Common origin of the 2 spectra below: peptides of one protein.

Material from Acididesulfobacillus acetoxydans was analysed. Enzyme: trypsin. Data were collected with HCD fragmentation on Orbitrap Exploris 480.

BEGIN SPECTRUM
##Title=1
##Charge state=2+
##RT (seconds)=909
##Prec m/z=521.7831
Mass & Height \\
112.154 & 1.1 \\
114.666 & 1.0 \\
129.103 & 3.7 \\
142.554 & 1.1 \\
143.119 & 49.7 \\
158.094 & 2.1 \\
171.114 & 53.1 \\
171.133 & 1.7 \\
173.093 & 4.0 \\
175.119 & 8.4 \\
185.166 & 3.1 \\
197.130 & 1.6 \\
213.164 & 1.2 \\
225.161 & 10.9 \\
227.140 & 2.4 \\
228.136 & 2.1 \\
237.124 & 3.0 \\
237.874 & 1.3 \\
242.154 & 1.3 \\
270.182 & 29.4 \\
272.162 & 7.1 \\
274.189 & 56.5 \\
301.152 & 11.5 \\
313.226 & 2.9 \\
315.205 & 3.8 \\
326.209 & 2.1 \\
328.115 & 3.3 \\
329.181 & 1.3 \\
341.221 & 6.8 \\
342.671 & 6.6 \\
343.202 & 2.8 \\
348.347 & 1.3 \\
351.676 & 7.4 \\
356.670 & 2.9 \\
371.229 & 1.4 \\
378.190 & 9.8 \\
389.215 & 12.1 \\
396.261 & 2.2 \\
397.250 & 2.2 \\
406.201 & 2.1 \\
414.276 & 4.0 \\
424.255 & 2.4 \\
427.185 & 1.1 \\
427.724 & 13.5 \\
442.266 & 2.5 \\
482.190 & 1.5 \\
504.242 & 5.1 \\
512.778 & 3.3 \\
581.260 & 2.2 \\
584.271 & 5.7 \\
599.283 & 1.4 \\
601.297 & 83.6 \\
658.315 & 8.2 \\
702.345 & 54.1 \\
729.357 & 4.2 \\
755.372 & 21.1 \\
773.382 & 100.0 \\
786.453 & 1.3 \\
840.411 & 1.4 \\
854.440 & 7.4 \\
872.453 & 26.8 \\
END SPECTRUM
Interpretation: GLVATPDDVR (99%)
Peak labels: 143.119 = a2 | 158.094 = y1-17 | 171.114 = b2 | 173.093 = internal-AT | 175.119 = y1 | 270.182 = b3 | 272.162 = internal-VAT | 274.189 = y2 | 301.152 = y5^2+ | 313.226 = a4 | 328.115 = internal-PDD | 341.221 = b4 | 342.671 = y6-18^2+ | 351.676 = y6^2+ | 378.190 = y7-18^2+ | 389.215 = y3 | 414.276 = a5 | 424.255 = b5-18 | 427.185 = internal-PDDV | 427.724 = y8-18^2+ | 442.266 = b5 | 504.242 = y4 | 512.778 = precursor-18^2+ | 584.271 = y5-17 | 601.297 = y5 | 702.345 = y6 | 755.372 = y7-18 | 773.382 = y7 | 854.440 = y8-18 | 872.453 = y8

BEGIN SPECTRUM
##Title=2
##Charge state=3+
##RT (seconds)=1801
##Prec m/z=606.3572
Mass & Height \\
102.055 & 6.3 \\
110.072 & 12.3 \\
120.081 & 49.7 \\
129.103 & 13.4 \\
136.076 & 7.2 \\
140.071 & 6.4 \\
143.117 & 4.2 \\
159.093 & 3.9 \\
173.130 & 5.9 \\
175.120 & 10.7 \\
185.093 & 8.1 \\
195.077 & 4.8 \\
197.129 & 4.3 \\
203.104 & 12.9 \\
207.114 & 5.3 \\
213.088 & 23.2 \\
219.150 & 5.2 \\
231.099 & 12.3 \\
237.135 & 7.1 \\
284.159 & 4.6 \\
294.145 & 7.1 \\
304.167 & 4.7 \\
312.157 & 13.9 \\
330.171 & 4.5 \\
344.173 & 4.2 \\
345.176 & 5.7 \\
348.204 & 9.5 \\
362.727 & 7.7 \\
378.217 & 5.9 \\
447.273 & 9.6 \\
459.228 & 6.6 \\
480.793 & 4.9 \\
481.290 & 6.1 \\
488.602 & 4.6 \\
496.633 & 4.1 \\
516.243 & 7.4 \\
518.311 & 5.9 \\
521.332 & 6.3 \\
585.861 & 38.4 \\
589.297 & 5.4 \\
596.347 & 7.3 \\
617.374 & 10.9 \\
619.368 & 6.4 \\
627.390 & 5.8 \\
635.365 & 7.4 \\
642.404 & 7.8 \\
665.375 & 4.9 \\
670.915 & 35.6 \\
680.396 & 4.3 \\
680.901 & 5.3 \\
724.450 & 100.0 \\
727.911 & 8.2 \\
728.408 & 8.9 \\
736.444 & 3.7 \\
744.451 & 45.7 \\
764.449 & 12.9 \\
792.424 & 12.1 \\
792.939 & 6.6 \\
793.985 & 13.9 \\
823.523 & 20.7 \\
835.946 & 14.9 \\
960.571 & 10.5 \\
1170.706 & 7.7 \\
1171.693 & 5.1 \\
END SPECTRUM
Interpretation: ETVFGLPLHVPPLRGGK (99%)
Peak labels: 102.055 = a1 | 110.072 = imm(H) | 120.081 = imm(F) | 129.103 = y1-18 | 197.129 = internal-VP | 203.104 = a2 | 213.088 = b2-18 | 231.099 = b2 | 237.135 = internal-HV | 304.167 = internal-VFG | 312.157 = b3-18 | 330.171 = b3 | 348.204 = internal-PLH | 362.727 = y7^2+ | 447.273 = internal-PLHV | 459.228 = b4-18 | 480.793 = y9^2+ | 481.290 = internal-PLRGG | 496.633 = y14^3+ | 516.243 = b5-18 | 585.861 = y11^2+ | 627.390 = y6 | 642.404 = y12^2+ | 670.915 = y13^2+ | 724.450 = y7 | 744.451 = y14^2+ | 793.985 = y15^2+ | 823.523 = y8 | 960.571 = y9 | 1170.706 = y11

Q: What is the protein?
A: Glycerol-3-phosphate dehydrogenase (DEACI_1302, A0A8S0W7E1).

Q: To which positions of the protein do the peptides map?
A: GLVATPDDVR (302-311), ETVFGLPLHVPPLRGGK (312-328).

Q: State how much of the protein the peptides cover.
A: Coverage = 27/395 residues = 7%.